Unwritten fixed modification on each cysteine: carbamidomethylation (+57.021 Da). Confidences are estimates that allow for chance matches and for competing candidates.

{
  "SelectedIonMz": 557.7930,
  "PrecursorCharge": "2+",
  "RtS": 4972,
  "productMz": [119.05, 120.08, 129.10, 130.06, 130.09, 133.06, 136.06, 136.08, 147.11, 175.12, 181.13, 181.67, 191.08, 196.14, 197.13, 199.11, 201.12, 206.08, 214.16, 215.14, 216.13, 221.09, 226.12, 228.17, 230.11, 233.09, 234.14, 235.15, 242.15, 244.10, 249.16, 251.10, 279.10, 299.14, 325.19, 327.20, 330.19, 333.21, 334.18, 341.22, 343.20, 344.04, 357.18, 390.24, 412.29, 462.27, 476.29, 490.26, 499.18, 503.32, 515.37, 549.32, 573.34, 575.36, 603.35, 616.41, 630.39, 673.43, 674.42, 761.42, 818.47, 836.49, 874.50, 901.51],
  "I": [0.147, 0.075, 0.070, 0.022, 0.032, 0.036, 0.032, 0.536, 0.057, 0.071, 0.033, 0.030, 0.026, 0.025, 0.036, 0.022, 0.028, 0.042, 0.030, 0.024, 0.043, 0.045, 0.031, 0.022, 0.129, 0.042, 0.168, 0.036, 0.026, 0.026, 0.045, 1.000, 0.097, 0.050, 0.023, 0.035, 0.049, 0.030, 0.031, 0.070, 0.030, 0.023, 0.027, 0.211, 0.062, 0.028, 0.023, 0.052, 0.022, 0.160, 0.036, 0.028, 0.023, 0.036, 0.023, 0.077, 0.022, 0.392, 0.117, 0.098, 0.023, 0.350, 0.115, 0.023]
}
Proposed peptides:
1) DYYGLLGVSK (0.99)
Calculated monoisotopic mass: 1113.5706 Da; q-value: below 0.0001; Protein: Chaperone protein DnaJ 2 (dnaJ2, P9WNV7); Protein's organism: Mycobacterium tuberculosis; Residues the ladder does not order: D1-Y2
Marked peaks:
mz,ion
129.10,y1-18
130.09,y1-17
136.08,immonium Y
147.11,y1
216.13,y2-18
221.09,internal-YG
234.14,y2
235.15,y2 isotope
251.10,a2
279.10,b2
333.21,y3
334.18,internal-YGL
341.22,internal-GLLG
390.24,y4
499.18,b4
503.32,y5
616.41,y6
673.43,y7
836.49,y8

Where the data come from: The sample analysed here came from Mycobacterium tuberculosis H37Rv. Proteolysis: trypsin. Measured on Orbitrap Eclipse.